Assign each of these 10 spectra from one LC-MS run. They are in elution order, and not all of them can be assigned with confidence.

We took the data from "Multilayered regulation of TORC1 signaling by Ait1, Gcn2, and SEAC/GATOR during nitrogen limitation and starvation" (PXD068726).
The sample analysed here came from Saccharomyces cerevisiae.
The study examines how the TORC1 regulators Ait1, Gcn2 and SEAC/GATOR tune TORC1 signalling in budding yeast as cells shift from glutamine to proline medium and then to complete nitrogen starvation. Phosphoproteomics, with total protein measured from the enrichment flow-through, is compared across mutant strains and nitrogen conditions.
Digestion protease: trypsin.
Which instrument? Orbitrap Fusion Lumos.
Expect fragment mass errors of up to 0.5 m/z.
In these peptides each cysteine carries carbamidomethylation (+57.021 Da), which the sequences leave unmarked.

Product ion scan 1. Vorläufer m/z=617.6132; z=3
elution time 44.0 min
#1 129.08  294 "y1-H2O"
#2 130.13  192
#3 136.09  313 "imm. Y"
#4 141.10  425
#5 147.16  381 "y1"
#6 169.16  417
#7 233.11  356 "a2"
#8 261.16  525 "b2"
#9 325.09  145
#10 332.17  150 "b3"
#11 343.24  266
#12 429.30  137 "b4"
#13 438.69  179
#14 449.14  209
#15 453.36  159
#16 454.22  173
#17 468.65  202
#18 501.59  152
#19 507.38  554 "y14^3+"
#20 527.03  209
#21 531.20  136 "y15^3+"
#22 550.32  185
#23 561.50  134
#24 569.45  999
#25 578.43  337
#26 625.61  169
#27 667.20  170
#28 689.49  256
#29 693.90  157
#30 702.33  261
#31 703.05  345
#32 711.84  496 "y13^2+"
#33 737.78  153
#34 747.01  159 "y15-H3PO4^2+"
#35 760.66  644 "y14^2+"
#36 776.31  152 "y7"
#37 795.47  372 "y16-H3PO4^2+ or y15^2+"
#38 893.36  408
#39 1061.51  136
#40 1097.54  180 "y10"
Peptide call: YPAPGTS(ph)PSHNEGNSKK (70%) or YPAPGT(ph)SPSHNEGNSKK (10%) or YPAPGTSPS(ph)HNEGNSKK (5%)
The doubt is over which residue is modified.

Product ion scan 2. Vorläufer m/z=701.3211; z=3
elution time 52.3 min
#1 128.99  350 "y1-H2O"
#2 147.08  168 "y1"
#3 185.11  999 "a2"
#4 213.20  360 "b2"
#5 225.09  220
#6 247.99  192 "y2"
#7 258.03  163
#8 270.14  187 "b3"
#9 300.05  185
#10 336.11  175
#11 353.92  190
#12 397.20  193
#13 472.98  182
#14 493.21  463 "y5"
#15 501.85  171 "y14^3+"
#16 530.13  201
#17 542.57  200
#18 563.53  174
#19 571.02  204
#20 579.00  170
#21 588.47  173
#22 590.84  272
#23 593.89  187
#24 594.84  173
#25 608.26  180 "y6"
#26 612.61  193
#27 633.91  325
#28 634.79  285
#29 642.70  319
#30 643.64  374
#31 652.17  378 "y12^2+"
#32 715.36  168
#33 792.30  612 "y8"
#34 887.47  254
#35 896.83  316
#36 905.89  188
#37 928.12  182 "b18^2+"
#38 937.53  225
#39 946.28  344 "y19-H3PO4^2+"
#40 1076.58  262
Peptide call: IVGNTDAEKNST(ph)PSDASSTK (75%) or IVGNTDAEKNS(ph)TPSDASSTK (20%)
The doubt is over which residue is modified.

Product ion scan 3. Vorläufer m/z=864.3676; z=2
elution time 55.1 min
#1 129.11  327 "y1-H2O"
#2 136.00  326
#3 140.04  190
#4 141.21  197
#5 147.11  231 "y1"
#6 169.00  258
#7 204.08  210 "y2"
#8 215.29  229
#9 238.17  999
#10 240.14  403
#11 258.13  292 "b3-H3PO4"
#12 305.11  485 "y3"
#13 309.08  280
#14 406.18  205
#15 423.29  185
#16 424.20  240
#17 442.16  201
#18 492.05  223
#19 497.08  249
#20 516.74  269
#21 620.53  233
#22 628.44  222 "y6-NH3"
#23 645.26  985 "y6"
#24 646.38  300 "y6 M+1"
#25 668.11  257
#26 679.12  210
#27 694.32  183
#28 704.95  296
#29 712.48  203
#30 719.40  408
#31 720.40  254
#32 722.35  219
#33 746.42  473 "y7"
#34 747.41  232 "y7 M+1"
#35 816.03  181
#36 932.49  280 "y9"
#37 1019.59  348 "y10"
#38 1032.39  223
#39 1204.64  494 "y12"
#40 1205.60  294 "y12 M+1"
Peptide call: STS(ph)PAANSADTPNETGK (65%) or S(ph)TSPAANSADTPNETGK (20%) or ST(ph)SPAANSADTPNETGK (15%)
The doubt is over which residue is modified.

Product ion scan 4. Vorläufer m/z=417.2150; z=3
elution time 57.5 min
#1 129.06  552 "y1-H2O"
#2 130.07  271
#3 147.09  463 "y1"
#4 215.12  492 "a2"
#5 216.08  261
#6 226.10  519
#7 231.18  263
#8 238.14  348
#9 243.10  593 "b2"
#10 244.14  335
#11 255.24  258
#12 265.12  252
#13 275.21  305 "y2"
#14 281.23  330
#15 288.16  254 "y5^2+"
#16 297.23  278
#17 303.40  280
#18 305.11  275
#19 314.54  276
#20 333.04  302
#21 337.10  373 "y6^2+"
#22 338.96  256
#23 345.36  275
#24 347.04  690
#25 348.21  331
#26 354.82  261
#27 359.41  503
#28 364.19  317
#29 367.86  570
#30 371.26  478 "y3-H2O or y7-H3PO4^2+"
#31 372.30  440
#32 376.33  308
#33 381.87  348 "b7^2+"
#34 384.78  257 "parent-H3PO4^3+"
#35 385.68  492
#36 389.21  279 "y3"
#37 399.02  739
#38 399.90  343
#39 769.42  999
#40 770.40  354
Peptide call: IEAPS(ph)PSVNKK (98%)

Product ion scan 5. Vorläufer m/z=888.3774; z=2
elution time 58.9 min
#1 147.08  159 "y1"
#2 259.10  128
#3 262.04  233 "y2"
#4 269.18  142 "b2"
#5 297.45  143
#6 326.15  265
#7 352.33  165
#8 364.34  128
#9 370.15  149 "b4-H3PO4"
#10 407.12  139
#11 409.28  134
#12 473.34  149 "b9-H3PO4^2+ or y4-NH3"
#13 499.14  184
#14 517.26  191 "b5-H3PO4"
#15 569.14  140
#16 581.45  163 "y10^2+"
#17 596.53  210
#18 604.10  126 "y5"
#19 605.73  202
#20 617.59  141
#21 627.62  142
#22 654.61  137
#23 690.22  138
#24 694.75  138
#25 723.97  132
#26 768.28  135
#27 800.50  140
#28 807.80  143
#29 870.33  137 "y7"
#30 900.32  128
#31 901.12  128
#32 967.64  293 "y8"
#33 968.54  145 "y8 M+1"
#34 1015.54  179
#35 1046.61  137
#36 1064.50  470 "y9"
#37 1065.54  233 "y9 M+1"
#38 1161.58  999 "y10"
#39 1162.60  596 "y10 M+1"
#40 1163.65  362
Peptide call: TS(ph)AQM(ox)PPPHENIDDK (50%) or T(ph)SAQM(ox)PPPHENIDDK (45%)
The doubt is over which residue is modified.

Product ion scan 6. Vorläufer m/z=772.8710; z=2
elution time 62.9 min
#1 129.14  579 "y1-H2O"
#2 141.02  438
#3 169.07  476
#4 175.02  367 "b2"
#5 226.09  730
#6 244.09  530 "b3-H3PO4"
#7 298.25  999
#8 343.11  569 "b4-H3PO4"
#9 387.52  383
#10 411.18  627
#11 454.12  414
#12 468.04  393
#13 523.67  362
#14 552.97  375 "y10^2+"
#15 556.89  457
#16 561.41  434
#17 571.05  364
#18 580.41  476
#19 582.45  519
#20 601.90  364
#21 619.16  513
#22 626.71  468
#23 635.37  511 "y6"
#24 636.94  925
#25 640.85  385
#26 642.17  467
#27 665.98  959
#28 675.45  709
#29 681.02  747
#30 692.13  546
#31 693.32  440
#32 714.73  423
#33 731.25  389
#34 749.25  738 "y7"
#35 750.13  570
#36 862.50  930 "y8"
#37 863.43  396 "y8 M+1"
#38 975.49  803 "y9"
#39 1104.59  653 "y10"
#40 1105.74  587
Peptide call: SSS(ph)VEIINGSESKK (90%) or S(ph)SSVEIINGSESKK (5%)
The doubt is over which residue is modified.

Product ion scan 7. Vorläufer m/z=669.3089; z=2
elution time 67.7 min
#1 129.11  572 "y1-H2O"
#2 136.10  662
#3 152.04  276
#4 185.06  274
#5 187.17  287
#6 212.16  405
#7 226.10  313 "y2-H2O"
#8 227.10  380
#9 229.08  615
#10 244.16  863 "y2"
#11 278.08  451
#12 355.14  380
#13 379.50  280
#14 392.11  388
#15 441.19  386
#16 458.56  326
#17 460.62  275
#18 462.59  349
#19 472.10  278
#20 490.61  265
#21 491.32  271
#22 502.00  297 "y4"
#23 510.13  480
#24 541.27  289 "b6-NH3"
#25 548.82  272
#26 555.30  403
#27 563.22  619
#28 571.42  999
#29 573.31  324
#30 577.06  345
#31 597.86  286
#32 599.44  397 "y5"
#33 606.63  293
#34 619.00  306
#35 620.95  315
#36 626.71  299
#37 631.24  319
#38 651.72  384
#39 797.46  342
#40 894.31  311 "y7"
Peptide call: ATTGLNT(ph)PEEPK (45%) or AT(ph)TGLNTPEEPK (35%) or ATT(ph)GLNTPEEPK (10%)
The doubt is over which residue is modified.

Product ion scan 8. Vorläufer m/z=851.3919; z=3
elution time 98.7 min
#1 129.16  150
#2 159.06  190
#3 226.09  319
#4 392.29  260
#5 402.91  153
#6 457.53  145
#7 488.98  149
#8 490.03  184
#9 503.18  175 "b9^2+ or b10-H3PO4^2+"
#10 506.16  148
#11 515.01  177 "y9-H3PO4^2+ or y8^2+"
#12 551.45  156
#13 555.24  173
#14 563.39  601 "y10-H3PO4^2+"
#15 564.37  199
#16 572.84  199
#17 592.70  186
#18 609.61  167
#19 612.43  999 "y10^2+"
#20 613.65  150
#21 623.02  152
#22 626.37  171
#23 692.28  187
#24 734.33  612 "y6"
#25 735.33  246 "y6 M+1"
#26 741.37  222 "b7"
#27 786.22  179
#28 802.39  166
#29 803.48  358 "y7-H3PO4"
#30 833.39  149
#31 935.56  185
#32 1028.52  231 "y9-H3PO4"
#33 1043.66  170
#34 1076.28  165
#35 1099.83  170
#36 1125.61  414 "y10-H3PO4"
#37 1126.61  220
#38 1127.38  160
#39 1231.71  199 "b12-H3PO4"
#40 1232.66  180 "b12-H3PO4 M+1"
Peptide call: APKPPSYPS(ph)PVQPPQS(ph)PSFNNR (85%)

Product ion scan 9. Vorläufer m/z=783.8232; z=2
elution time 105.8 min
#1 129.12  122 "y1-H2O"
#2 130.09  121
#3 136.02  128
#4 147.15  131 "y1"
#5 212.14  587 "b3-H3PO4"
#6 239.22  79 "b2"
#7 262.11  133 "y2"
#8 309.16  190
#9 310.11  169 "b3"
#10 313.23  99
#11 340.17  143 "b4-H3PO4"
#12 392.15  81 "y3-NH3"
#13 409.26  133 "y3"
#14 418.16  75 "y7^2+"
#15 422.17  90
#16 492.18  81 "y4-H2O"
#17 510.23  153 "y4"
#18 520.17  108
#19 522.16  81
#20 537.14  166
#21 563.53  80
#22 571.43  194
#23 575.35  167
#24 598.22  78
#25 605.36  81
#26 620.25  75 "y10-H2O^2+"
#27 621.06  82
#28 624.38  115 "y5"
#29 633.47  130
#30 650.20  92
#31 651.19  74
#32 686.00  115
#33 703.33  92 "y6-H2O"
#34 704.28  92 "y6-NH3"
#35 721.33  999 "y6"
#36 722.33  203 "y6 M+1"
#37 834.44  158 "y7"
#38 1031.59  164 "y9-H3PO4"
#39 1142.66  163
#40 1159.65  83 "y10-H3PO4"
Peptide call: S(ph)AAQS(ph)QLPNTFDK (99%)

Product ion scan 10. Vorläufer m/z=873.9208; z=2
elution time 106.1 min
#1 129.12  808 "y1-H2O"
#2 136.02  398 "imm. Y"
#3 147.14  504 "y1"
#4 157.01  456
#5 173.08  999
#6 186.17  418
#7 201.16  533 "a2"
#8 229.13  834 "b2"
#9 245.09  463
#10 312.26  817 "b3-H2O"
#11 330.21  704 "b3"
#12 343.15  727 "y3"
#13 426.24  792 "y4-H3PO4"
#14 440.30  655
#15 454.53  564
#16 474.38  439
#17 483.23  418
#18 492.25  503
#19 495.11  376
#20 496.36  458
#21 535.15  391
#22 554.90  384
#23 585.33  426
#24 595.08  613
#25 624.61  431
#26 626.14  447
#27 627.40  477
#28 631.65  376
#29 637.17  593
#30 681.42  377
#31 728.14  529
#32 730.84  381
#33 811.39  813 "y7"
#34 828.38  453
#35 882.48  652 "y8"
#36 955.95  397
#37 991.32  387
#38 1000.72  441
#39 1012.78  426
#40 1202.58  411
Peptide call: LDTVSDYAASVTT(ph)PVK (90%) or LDTVSDYAASVT(ph)TPVK (5%)
The doubt is over which residue is modified.